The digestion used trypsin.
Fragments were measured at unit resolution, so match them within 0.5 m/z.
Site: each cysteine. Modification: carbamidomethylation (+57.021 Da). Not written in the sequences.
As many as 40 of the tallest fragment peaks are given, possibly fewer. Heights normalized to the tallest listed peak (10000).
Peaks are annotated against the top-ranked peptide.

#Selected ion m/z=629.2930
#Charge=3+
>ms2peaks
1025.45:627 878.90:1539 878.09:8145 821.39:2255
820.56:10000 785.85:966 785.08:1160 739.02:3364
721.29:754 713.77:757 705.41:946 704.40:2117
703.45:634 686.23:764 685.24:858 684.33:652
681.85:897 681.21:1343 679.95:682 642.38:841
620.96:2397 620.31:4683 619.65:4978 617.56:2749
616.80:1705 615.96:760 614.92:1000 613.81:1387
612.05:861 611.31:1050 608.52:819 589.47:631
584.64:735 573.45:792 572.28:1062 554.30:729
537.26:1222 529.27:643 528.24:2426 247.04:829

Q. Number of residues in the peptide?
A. It contains 16 residues.

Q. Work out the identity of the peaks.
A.
ion	m/z
b2	247.04
y5	528.24
y5 13C	529.27
b10-H2O^2	613.81
y11^2	616.80
y6	642.38
b11^2	679.95
y12^2	681.21
y13^2	739.02
b13^2	785.08
y14^2	820.56
y15^2	878.09

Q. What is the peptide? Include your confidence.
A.
* MDYDESFDKLNPINGK | 0.99

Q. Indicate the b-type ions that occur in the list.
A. b2, b11 and b13.